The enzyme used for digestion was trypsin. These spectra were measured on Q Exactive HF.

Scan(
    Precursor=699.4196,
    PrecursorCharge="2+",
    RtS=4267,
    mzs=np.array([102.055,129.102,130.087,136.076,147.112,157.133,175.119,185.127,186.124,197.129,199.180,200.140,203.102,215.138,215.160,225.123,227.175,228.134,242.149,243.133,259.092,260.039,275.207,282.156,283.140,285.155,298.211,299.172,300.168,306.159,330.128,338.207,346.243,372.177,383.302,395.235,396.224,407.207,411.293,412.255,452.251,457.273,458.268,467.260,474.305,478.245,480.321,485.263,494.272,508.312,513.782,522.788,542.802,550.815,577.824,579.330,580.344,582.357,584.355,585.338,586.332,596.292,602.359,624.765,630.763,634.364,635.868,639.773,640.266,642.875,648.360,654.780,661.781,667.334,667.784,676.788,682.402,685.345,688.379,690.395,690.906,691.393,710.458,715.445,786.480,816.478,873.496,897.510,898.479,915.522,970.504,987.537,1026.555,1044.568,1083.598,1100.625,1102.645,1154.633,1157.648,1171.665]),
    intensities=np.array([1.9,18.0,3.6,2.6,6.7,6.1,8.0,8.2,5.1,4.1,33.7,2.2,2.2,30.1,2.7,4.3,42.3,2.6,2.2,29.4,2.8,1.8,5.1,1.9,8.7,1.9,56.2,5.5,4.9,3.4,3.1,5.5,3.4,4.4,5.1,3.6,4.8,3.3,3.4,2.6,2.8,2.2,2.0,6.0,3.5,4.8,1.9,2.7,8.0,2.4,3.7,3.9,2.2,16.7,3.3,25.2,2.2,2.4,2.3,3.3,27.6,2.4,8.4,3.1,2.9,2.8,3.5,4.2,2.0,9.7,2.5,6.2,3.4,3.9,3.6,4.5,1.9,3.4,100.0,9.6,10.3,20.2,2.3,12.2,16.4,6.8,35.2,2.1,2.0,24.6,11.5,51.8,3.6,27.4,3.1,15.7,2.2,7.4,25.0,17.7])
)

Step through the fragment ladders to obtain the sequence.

Since the precursor at m/z 699.4196 has charge 2+, its neutral mass is 1396.825 Da.

y series, read from the C-terminus, starting from water plus a proton (19.018):
y1 175.119: +156.101 = R
y2 306.159: +131.040 = M
y3 407.207: +101.048 = T
y4 478.245: +71.038 = A
y6 688.379: +210.134 = a gap consistent with L/I + P
y7 816.478: +128.099 = K
y8 873.496: +57.018 = G
y9 987.537: +114.041 = N
y10 1100.625: +113.088 = L/I
y11 1171.665: +71.040 = A
Spacing between the final y ion and MH+: 226.17 = possibly L/I + L/I

b-ion series, N-terminus onward, starting at 1.007 (a proton):
b2 227.175: +226.168 = possibly L/I + L/I
b3 298.211: +71.036 = A
b4 411.293: +113.082 = L/I
b6 582.357: +171.064 = a gap consistent with G + N
b7 710.458: +128.101 = K

Together the steps give [gap 226.168]ALNGK[gap 210.134]ATMR, with each open stretch written as its mass. Mass does not tell L from I, so L stands for either.

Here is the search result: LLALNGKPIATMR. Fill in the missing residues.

226.168: LL, 226.168 by calculation
210.134: PI, 210.137 by calculation
Its calculated mass is 1396.822 Da, and the precursor gives 1396.825.

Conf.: secure
What each peak is: 175.12 is y1; 306.16 is y2; 407.21 is y3; 478.25 is y4; 688.38 is y6; 816.48 is y7; 873.50 is y8; 987.54 is y9; 494.27 is y9 2+; 1100.63 is y10; 550.82 is y10 2+; 1171.67 is y11; 586.33 is y11 2+; 642.88 is y12 2+; 227.18 is b2; 298.21 is b3; 411.29 is b4; 582.36 is b6; 710.46 is b7; 970.50 is y9-NH3; 485.26 is y9-H2O 2+; 1083.60 is y10-NH3; 1154.63 is y11-NH3; 577.82 is y11-NH3 2+; 634.36 is y12-NH3 2+; 508.31 is b5-NH3; 199.18 is a2; 383.30 is a4; 690.91 is p-NH3 2+; 157.13 is int. LA-CO; 185.13 is int. LA; 186.12 is int. GK; 200.14 is int. LN-CO; 228.13 is int. LN; 285.16 is int. LNG; 299.17 is int. ALN; 300.17 is int. NGK; 412.26 is int. LALN
Apparently also in the isolation window: EILEEALQQAKK (2+, m/z 700.39): 147.11 is y1; 243.13 is b2; 275.21 is y2; 346.24 is y3; 474.31 is y4; 602.36 is y5; 715.45 is y6; 786.48 is y7; 915.52 is y8; 1044.57 is y9; 1157.65 is y10